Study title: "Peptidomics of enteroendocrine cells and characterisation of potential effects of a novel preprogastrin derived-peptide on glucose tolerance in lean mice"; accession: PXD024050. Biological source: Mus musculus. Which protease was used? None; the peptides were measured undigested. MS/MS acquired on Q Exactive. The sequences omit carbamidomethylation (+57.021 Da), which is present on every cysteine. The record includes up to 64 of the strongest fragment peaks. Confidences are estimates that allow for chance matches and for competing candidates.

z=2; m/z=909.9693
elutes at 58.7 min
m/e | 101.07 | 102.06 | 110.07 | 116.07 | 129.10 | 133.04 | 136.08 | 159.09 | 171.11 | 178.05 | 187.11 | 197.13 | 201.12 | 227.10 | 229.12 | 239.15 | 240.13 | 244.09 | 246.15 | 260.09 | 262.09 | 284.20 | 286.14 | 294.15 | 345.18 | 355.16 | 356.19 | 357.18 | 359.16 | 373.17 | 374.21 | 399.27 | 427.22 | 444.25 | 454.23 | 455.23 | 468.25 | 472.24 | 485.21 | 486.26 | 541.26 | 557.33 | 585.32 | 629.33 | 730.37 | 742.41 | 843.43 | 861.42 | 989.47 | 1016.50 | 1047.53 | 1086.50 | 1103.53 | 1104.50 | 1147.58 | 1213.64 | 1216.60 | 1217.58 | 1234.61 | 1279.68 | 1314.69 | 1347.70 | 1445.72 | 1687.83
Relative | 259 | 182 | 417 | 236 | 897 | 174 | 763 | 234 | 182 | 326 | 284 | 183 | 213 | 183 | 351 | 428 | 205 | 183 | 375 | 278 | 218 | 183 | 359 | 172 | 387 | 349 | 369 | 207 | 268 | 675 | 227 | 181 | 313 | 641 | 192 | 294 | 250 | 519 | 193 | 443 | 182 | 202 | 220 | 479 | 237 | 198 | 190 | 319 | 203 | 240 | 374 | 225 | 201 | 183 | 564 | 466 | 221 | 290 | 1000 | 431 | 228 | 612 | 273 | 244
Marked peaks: 101.07 -> immonium Q | 102.06 -> immonium E | 187.11 -> b2 | 229.12 -> y2-NH3 | 246.15 -> y2 | 260.09 -> int. SDG | 284.20 -> int. GLL | 286.14 -> int. DGL | 356.19 -> y3-H2O | 357.18 -> y3-NH3 | 359.16 -> b4 | 373.17 -> int. SDGL | 374.21 -> y3 | 444.25 -> a5 | 454.23 -> b5-H2O | 472.24 -> b5 | 557.33 -> a6 | 585.32 -> b6 | 843.43 -> b9 | 1147.58 -> y10 | 1213.64 -> b12 | 1216.60 -> y11-H2O | 1217.58 -> y11-NH3 | 1234.61 -> y11 | 1314.69 -> b13 | 1347.70 -> y12 | 1445.72 -> b14 | 1687.83 -> b16
Peptide matches:
1. VSDGLLSGNEKITMQNL (prob. 0.99)
Mods: none | Formula: C76H131N21O28S | Monoisotopic mass: 1817.9193 Da | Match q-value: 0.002 | Protein: Keratin, type I cytoskeletal 19 (Krt19, P19001) | Measured neutral mass: 1817.924 Da | Residues the ladder does not order: V1-S2, D3-G4, G8-N9, E10-I12